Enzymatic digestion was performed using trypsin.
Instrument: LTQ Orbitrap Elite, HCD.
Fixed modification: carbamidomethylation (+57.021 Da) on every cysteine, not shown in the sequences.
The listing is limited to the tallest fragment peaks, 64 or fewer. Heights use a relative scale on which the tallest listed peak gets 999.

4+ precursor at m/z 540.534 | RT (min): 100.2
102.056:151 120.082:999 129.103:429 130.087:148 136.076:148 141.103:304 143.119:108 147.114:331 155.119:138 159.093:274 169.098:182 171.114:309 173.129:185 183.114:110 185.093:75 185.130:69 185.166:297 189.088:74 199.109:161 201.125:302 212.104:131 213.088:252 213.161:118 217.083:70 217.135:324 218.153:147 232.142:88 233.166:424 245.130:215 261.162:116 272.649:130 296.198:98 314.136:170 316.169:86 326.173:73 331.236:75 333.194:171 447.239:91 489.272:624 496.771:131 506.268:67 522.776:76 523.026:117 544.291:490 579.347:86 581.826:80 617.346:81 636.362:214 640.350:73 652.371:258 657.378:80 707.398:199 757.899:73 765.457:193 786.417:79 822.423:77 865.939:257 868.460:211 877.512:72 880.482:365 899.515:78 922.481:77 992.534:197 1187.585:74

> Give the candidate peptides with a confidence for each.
{"APFLSEDEDKKIELPNWK": "99%"}

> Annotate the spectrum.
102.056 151 Imm-E
120.082 999 Imm-F
129.103 429 y1-H2O
130.087 148 y1-NH3
136.076 148 ?
141.103 304 a2
143.119 108 ?
147.114 331 y1
155.119 138 ?
159.093 274 Imm-W
169.098 182 b2
171.114 309 ?
173.129 185 ?
183.114 110 ?
185.093 75 ?
185.130 69 ?
185.166 297 ?
189.088 74 ?
199.109 161 ?
201.125 302 ?
212.104 131 ?
213.088 252 ?
213.161 118 ?
217.083 70 ?
217.135 324 ?
218.153 147 ?
232.142 88 ?
233.166 424 ?
245.130 215 ?
261.162 116 ?
272.649 130 y4(2+)
296.198 98 ?
314.136 170 ?
316.169 86 b3
326.173 73 ?
331.236 75 ?
333.194 171 y2
447.239 91 y3
489.272 624 ?
496.771 131 ?
506.268 67 ?
522.776 76 y17(4+)
523.026 117 y17(4+) M+1
544.291 490 y4
579.347 86 ?
581.826 80 ?
617.346 81 ?
636.362 214 ?
640.350 73 y5-NH3
652.371 258 ?
657.378 80 y5
707.398 199 ?
757.899 73 y12(2+)
765.457 193 ?
786.417 79 y6
822.423 77 y13(2+)
865.939 257 y14(2+)
868.460 211 ?
877.512 72 ?
880.482 365 ?
899.515 78 ?
922.481 77 y15(2+)
992.534 197 ?
1187.585 74 ?
Another precursor seems to contribute: TPDLSSFLAK [z=2] - 199.109 b2; 218.153 y2; 314.136 b3; 331.236 y3; 652.371 y6; 765.457 y7; 880.482 y8